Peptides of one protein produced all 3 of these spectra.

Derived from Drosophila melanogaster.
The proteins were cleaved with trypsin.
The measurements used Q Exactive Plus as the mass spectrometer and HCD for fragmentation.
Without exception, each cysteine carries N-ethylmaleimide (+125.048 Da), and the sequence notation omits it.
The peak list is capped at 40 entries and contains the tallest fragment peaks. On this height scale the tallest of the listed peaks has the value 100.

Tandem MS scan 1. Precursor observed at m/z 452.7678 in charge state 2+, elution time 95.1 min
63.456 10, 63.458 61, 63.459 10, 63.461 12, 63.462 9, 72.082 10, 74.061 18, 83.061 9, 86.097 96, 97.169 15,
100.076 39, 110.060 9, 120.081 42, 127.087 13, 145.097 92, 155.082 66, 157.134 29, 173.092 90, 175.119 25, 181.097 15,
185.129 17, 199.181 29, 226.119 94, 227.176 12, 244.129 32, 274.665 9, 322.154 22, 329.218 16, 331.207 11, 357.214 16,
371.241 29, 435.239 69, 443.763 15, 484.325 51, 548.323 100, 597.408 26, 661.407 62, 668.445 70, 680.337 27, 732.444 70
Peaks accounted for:
ion	m/z
y1	175.12
y2	322.15
y3	435.24
y4	548.32
y4 2+	274.67
y5	661.41
y5 2+	331.21
y6	732.44
b2	173.09
b3	244.13
b4	357.21
y3-CH4SO	371.24
y4-CH4SO	484.33
y5-CH4SO	597.41
y6-CH4SO	668.45
b2-H2O	155.08
b3-H2O	226.12
a2	145.10
a4	329.22
prec-H2O 2+	443.76
AL-CO internal	157.13
AL internal	185.13
LL-CO internal	199.18
LL internal	227.18
imm. T	74.06
imm. L/I	86.10
Assignment: ATALLLM(ox)R
P(correct): 99%
Runners-up: nothing close

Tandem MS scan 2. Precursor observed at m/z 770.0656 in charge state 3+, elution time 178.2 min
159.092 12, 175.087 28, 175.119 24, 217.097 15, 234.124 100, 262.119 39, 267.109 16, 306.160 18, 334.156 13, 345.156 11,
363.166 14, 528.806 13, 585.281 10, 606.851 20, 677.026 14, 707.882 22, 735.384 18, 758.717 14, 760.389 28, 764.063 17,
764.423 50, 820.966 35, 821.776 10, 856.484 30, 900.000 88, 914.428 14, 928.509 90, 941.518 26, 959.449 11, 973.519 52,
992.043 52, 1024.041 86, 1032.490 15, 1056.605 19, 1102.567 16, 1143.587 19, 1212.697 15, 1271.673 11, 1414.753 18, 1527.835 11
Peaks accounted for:
ion	m/z
y1	175.12
y8	928.51
y9	1056.61
y9 2+	528.81
y11	1212.70
y11 2+	606.85
y13	1414.75
y13 2+	707.88
y14	1527.84
y14 2+	764.42
y15 2+	820.97
y16 2+	856.48
y17 2+	900.00
y18 2+	973.52
y19 2+	1024.04
b2	262.12
b3	363.17
y18-CH4SO 2+	941.52
y19-CH4SO 2+	992.04
b3-H2O	345.16
a2	234.12
prec-H2O 3+	764.06
Assignment: NFTM(ox)SAILSDGVKPTLAELER
P(correct): 99%
Runners-up: nothing close

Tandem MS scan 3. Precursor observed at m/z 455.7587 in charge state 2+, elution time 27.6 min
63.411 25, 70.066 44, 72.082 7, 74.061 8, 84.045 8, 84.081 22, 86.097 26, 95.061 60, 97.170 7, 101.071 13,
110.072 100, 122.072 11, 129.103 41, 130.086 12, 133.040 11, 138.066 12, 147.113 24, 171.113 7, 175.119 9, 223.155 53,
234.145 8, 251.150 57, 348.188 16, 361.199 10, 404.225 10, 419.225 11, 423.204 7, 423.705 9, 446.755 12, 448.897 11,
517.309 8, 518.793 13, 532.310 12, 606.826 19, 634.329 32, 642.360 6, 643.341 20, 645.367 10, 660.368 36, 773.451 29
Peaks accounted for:
ion	m/z
y1	147.11
y2	234.15
y4	348.19
y5	419.23
y6	532.31
y7	660.37
y8	773.45
b2	251.15
y1-H2O	129.10
y1-NH3	130.09
y7-H2O	642.36
y7-NH3	643.34
b3-H2O	361.20
a2	223.16
prec-H2O 2+	446.76
imm. Q-NH3	84.05
imm. K-NH3	84.08
imm. L/I	86.10
imm. Q	101.07
imm. H	110.07
Assignment: HLQLAGGSK
P(correct): 99%
Runners-up: nothing close

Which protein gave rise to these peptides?
Transcription elongation factor SPT5 (Spt5, Q9V460).

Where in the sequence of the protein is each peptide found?
ATALLLMR (228-235), NFTMSAILSDGVKPTLAELER (415-435), HLQLAGGSK (683-691).

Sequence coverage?
Coverage 4% (38/1078 residues).